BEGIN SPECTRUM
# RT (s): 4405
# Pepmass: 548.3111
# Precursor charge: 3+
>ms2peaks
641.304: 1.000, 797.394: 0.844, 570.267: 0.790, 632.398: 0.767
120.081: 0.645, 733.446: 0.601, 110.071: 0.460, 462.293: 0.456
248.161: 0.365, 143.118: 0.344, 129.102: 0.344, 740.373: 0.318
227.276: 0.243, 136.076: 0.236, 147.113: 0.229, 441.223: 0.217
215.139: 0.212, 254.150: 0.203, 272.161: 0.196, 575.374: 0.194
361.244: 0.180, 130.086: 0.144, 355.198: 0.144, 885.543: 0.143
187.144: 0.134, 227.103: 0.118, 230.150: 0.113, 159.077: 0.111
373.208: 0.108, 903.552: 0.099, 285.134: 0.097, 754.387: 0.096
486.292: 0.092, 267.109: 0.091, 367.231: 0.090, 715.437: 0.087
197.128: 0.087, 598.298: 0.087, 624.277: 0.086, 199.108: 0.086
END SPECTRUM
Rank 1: [+43.0058]-LFHEAVGLTGITLTK
Estimated confidence: 90%
Modifications: carbamylation on the N-terminus; Bond coverage: 12 of 14; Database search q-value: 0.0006; Stretches of unproven order: L1-H3
Fragment matches: 641.304: b5, 797.394: b7, 570.267: b4, 632.398: y6, 120.081: F immonium, 733.446: y7, 110.071: H immonium, 462.293: y4, 248.161: y2, 129.102: a1, 740.373: b6, 147.113: y1, 441.223: b3, 215.139: LT internal, 254.150: GLT-H2O internal, 272.161: GLT internal, 575.374: y5, 361.244: y3, 130.086: y1-NH3, 885.543: y9-H2O, 187.144: LT-CO internal, 230.150: y2-H2O, 159.077: TG internal, 373.208: TGIT internal, 903.552: y9, 285.134: FH internal, 267.109: HE internal, 367.231: y7++, 715.437: y7-H2O, 197.128: LT-H2O internal

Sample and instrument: Protease: trypsin. How were the ions fragmented? By HCD.